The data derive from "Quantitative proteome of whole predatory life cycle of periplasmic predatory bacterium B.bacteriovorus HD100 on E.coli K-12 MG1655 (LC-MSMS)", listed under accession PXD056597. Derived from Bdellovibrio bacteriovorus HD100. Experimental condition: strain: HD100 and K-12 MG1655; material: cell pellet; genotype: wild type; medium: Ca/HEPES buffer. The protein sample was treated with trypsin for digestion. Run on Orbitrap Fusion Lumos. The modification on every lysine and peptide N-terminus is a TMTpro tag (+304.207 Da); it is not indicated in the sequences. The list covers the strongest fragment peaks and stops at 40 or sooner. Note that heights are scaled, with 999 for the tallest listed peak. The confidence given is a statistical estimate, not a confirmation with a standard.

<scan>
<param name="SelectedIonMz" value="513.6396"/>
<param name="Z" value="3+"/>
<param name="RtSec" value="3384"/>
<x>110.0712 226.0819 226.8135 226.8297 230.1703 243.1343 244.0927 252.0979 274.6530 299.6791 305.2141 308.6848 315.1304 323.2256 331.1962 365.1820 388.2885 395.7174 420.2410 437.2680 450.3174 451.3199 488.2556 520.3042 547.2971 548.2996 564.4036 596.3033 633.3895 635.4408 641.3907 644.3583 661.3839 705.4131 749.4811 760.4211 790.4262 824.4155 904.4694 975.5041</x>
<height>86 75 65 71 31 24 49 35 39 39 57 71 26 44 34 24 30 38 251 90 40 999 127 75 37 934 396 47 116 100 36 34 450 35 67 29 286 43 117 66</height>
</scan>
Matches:
* DQIENAIK	almost certain, 99%
Modified residues: only the fixed ones
Elemental formula: C55[13C]14H117N13[15N]4O21
Intensity explained: 79%
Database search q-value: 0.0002
Assignments:
m/z 226.0819: internal EN-18
m/z 243.1343: internal IE
m/z 244.0927: internal EN
m/z 305.2141: whole tag
m/z 315.1304: internal ENA
m/z 420.2410: b1
m/z 451.3199: y1
m/z 520.3042: a2
m/z 548.2996: b2
m/z 564.4036: y2
m/z 633.3895: a3
m/z 635.4408: y3
m/z 644.3583: b3-17
m/z 661.3839: b3
m/z 749.4811: y4
m/z 790.4262: b4
m/z 904.4694: b5
m/z 975.5041: b6